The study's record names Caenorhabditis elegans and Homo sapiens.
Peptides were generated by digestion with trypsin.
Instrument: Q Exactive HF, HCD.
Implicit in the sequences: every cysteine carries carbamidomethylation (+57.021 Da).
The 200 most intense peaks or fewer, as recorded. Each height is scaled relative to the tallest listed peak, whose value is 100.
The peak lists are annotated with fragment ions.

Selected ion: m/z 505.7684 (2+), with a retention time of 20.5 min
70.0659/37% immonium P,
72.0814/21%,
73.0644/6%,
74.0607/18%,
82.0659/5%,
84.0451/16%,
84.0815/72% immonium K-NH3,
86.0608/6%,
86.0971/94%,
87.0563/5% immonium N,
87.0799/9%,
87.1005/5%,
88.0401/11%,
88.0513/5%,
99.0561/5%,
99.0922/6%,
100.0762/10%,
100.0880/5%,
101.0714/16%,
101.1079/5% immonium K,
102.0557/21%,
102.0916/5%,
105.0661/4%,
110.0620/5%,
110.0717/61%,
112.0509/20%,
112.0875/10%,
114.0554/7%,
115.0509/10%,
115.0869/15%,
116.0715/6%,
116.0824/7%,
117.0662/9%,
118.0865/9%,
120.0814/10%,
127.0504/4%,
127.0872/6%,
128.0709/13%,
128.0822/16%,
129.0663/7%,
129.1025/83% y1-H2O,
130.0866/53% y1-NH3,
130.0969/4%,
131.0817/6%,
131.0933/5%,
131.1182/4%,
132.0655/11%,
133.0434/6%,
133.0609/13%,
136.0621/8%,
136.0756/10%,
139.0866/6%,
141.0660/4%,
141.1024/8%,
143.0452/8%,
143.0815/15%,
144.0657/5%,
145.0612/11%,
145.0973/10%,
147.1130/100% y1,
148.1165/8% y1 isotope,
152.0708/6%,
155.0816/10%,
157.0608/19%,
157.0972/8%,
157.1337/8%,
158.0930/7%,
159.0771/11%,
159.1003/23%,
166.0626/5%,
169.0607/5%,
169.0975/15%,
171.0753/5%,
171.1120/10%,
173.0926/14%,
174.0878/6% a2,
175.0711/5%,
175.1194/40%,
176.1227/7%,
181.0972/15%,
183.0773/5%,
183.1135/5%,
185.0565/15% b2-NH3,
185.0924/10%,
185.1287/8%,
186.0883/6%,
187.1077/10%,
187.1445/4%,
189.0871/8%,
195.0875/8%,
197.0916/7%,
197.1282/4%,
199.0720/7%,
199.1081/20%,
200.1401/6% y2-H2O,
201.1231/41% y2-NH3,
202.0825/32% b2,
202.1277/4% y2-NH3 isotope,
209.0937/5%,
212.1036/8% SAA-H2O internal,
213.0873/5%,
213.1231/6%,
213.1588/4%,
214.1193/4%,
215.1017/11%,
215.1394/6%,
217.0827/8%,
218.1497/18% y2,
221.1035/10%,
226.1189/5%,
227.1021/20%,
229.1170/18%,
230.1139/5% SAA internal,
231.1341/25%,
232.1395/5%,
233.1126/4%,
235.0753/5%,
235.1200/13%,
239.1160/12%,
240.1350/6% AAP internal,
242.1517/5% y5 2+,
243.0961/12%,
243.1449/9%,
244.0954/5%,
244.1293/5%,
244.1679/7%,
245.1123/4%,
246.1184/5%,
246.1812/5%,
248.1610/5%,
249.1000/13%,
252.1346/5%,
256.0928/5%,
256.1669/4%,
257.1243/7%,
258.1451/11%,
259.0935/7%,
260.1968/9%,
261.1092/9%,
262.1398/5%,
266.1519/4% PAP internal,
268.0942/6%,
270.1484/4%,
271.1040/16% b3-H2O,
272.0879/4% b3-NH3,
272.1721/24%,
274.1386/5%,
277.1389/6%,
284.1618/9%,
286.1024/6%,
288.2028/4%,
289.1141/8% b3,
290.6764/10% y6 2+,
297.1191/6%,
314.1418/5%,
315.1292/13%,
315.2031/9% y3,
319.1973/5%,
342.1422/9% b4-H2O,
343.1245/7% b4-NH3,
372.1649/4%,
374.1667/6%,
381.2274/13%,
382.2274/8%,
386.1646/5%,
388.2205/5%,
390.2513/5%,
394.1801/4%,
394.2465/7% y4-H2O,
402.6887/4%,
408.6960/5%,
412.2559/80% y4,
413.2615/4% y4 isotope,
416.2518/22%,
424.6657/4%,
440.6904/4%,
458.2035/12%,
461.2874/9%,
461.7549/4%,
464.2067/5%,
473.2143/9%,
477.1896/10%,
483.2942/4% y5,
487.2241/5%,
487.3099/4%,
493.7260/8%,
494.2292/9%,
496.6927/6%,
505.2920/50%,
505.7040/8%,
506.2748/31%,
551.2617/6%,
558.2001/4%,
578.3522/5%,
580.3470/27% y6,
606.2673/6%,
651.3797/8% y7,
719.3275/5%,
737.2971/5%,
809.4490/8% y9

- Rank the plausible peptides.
  SNSAAPAPPAK
P(correct): 99%